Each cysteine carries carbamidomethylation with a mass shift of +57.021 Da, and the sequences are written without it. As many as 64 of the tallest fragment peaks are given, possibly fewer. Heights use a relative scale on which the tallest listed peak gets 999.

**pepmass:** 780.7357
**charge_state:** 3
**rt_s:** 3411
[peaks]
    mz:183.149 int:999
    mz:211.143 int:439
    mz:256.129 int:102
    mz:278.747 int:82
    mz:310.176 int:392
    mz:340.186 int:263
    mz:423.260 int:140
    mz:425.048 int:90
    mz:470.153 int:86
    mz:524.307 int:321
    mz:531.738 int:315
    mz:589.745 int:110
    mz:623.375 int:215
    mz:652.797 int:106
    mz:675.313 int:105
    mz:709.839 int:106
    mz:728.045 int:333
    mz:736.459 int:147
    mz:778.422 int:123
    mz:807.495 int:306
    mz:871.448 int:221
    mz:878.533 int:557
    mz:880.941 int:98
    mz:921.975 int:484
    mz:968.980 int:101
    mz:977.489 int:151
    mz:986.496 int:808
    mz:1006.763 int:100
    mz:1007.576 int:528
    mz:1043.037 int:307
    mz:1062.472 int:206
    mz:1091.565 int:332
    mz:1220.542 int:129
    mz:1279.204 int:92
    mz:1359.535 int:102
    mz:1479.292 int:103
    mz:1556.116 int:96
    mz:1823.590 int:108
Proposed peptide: SAPIETADGVQEIEAALVTLYK plus a sodium ion in place of a proton (+21.982 Da), site not determined - 90%
Source protein: Putative exocyst complex component sec3 protein (CTHT_0043330, G0S8T7) | Residues: 752-773 | Precursor neutral mass: 2339.185 Da
Fragment assignments: 310.176 (y2); 423.260 (y3); 524.307 (y4); 623.375 (y5); 736.459 (y6); 807.495 (y7); 878.533 (y8); 1007.576 (y9); 778.422 (y14++); 871.448 (y16++); 921.975 (y17++); 986.496 (y18++); 1043.037 (y19++); 1091.565 (y20++); 728.045 (y20+++); 256.129 (b3); 1220.542 (b12); 977.489 (y18-H2O++); 183.149 (PI-CO internal); 211.143 (PI internal); 340.186 (PIE internal)

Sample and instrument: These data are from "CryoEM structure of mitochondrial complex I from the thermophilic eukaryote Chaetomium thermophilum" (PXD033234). In terms of species, the sample is from Thermochaetoides thermophila. Sample details: material: purified mitochondrial complex I. Enzyme: trypsin. Tandem mass spectra were obtained on Orbitrap Fusion Lumos by means of HCD fragmentation.